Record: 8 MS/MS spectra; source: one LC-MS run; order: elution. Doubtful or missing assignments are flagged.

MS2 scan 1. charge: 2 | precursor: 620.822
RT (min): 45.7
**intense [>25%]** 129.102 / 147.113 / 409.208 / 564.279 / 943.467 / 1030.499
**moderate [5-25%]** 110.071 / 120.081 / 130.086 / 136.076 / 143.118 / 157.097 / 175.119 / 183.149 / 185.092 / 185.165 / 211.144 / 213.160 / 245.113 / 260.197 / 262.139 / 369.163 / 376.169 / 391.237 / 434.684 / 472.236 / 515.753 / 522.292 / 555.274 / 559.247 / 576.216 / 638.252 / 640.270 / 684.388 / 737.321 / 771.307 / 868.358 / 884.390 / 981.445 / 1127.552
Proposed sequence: LPSGSDH[Carbamidomethyl]VMLK (0.75); something unlisted (0.25)
Peaks accounted for:
564.279: y10(2+)
1030.499: y9
147.113: y1
129.102: y1-H2O
943.467: y8
130.086: y1-NH3
515.753: y9(2+)
183.149: a2
110.071: immonium H
1127.552: y10
260.197: y2
981.445: b9
684.388: y5
185.092: int(PS)
157.097: int(PS-CO)
211.144: b2
555.274: y10-H2O(2+)
391.237: y3
638.252: int(PSGSDH[Carbamidomethyl])
472.236: y8(2+)
376.169: b7(2+)

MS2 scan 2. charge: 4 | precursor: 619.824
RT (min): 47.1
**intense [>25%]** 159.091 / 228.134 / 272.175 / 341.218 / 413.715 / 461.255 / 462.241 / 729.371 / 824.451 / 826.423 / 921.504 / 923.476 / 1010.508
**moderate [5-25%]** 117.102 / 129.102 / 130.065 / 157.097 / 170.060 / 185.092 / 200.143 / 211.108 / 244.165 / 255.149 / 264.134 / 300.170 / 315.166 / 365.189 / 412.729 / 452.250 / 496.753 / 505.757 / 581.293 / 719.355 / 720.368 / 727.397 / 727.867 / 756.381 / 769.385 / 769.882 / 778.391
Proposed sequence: WLQGAGPHRPAPGETPPEEKPPK (0.90)
Theoretical neutral mass: 2475.2659 Da; Explained intensity: 48%; Order not shown by the fragments: W1-L2, Q3-E14, E18-K20, P22-K23
Peaks accounted for:
461.255: y8(2+)
341.218: y3
923.476: y17-H2O(2+)
824.451: y7
272.175: a2
159.091: immonium W
921.504: y8
581.293: int(PPEEK)
452.250: y8-H2O(2+)
719.355: b14-NH3(2+)
412.729: y7(2+)
769.882: b15-NH3(2+)
727.867: b14(2+)
129.102: y1-H2O
778.391: b15(2+)
244.165: y2
300.170: b2
769.385: b15-H2O(2+)
727.397: y6

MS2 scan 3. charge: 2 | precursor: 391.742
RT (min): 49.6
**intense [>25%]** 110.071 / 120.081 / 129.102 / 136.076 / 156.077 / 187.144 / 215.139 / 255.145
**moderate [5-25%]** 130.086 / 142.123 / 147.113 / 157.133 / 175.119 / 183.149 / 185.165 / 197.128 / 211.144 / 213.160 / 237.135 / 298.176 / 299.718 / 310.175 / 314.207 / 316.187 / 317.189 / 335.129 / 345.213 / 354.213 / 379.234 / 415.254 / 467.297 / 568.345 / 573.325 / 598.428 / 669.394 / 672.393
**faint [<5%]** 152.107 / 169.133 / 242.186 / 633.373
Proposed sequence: ITTIVVH (0.99)
Theoretical neutral mass: 781.4698 Da; Explained intensity: 56%; Order not shown by the fragments: none
Peaks accounted for:
156.077: y1
187.144: a2
255.145: y2
215.139: b2
110.071: immonium H
314.207: int(TIV)
185.165: int(IV-CO)
298.176: b3-H2O
197.128: b2-H2O
354.213: y3
568.345: y5
415.254: int(TTIV)
316.187: b3
669.394: y6
467.297: y4
213.160: int(IV)
237.135: y2-H2O

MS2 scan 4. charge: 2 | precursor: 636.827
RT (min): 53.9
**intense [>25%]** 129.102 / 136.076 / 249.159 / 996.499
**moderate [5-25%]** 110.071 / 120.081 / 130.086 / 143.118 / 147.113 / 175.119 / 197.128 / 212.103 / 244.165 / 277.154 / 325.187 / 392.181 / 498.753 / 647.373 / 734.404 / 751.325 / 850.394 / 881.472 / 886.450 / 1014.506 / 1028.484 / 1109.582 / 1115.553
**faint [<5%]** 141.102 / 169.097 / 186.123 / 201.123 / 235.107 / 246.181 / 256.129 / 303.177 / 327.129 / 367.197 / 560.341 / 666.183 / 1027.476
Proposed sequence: YLDFSSK[Carbamidomethyl]EVK (0.45); YLDFSSKE[Carbamidomethyl]VK (0.30); something unlisted (0.25)
Peaks accounted for for the leading candidate:
136.076: immonium Y
249.159: a2
996.499: y8
129.102: y1-H2O
734.404: y6
881.472: y7
147.113: y1
277.154: b2
392.181: b3
120.081: immonium F
130.086: y1-NH3
647.373: y5
1109.582: y9
498.753: y8(2+)
235.107: int(FS)
560.341: y4
1027.476: b8
246.181: y2

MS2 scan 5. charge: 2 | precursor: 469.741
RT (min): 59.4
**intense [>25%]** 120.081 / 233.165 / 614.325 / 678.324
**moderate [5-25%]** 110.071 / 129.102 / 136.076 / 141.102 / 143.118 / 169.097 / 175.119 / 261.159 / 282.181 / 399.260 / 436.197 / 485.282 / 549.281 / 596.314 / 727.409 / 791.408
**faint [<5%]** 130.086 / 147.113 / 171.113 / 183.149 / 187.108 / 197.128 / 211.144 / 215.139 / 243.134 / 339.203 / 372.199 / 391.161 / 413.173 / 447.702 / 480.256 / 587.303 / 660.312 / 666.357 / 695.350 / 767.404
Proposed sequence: FLELNM[Oxidation]R (0.99)
Theoretical neutral mass: 937.4691 Da; Explained intensity: 72%; Order not shown by the fragments: N5-M6
Peaks accounted for:
120.081: immonium F
614.325: y5-CH4SO
233.165: a2
678.324: y5
727.409: y6-CH4SO
485.282: y4-CH4SO
549.281: y4
261.159: b2
175.119: y1
791.408: y6
436.197: y3
372.199: y3-CH4SO
215.139: int(LE-CO)
243.134: int(LE)
660.312: y5-H2O

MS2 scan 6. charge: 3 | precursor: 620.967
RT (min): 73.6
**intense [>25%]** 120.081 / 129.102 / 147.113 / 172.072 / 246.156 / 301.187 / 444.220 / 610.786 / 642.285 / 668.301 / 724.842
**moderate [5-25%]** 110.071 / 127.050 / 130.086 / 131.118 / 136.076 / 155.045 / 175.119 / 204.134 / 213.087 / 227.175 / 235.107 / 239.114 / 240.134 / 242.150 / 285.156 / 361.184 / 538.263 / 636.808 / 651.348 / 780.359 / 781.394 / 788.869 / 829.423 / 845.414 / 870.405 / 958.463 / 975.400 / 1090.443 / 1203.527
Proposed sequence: GNLQIDFADPSRADDAR (0.99)
Theoretical neutral mass: 1859.8762 Da; Explained intensity: 60%; Order not shown by the fragments: G1-N2, F7-D9, P10-D14
Peaks accounted for:
246.156: y2
444.220: y8(2+)
120.081: immonium F
724.842: y13(2+)
172.072: b2
668.301: y12(2+)
610.786: y11(2+)
642.285: int(PSRADD)
285.156: b3
788.869: y14(2+)
242.150: int(LQ)
175.119: y1
780.359: y14-NH3(2+)
155.045: b2-NH3
213.087: int(DP)
845.414: y15(2+)
361.184: y3
870.405: y8-NH3

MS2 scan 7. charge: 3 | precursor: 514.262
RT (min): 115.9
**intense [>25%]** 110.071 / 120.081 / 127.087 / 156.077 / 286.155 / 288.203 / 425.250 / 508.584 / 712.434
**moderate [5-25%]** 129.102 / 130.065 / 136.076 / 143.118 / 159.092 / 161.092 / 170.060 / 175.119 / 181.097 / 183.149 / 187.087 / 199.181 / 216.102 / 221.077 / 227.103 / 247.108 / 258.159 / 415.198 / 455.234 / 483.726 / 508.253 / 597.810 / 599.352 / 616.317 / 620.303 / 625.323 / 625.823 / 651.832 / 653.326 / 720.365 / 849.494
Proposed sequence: none found

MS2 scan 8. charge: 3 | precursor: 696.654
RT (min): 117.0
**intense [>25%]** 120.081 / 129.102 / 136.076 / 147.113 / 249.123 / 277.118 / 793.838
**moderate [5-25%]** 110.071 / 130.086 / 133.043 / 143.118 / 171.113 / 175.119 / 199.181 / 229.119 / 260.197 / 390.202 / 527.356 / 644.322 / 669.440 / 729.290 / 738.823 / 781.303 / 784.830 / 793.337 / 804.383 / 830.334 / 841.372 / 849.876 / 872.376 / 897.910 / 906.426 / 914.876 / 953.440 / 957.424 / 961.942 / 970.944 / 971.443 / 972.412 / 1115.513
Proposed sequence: FELLGC[Carbamidomethyl]ELNGC[Carbamidomethyl]TEPLGLK and a calcium ion in place of two protons (+37.947 Da), position not fixed by the fragments (0.40); something unlisted (0.60)
Peaks accounted for:
120.081: immonium F
249.123: a2
277.118: b2
147.113: y1
129.102: y1-H2O
793.838: y14(2+) M+1
906.426: y16(2+)
130.086: y1-NH3
793.337: y14(2+)
849.876: y15(2+)
971.443: y17(2+) M+1
143.118: int(LG-CO)
784.830: y14-NH3(2+)
841.372: y15-NH3(2+)
897.910: y16-NH3(2+)
970.944: y17(2+)
390.202: b3
527.356: y5
133.043: immonium C(cam)
260.197: y2
961.942: y17-H2O(2+)
171.113: int(LG)

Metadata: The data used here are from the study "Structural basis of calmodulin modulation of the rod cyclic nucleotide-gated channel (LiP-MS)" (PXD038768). The specimen is from Bos taurus. Limited proteolysis coupled to mass spectrometry (LiP-MS) was used to map structural changes in the rod cyclic nucleotide-gated channel when it binds calmodulin, directly in native bovine rod outer segment membranes. Membrane suspensions were incubated with increasing amounts of calmodulin (0-3 ug) and briefly digested with proteinase K (LiP), or mock-treated with water as trypsin-only controls, in quadruplicates. Sample details: material: rod outer segment membranes. Digestion was done with trypsin. Setup: Orbitrap Exploris 480, HCD.